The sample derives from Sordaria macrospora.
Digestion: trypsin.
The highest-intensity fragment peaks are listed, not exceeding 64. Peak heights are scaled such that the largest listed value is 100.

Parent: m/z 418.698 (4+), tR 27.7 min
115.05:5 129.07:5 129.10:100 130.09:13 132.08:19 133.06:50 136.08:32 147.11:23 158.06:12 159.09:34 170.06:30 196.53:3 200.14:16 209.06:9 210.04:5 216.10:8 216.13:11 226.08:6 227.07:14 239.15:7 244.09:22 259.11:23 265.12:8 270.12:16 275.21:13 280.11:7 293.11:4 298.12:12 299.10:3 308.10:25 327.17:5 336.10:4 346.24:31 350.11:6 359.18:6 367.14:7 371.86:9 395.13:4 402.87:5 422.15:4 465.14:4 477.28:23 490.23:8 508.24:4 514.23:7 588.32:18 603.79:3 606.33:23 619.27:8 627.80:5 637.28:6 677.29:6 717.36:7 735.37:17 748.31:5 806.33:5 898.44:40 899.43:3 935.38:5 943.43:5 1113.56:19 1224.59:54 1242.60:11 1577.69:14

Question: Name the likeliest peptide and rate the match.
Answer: DQWESKYEEMAKK (99%)

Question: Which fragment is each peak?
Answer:
m/z 129.10: y1-H2O
m/z 130.09: y1-NH3
m/z 136.08: imm. Y
m/z 147.11: y1
m/z 159.09: imm. W
m/z 200.14: internal AK
m/z 216.10: a2
m/z 216.13: internal SK
m/z 226.08: b2-H2O
m/z 227.07: b2-NH3
m/z 239.15: y4(2+)
m/z 244.09: b2
m/z 265.12: internal YE-CO
m/z 275.21: y2
m/z 293.11: internal YE
m/z 346.24: y3
m/z 359.18: y6-H2O(2+)
m/z 371.86: y9(3+)
m/z 422.15: internal YEE
m/z 477.28: y4
m/z 508.24: internal ESKY
m/z 588.32: y5-H2O
m/z 606.33: y5
m/z 717.36: y6-H2O
m/z 735.37: y6
m/z 898.44: y7
m/z 1113.56: y9
m/z 1224.59: y10-H2O
m/z 1242.60: y10

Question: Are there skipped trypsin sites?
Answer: 2: after K6 and K12.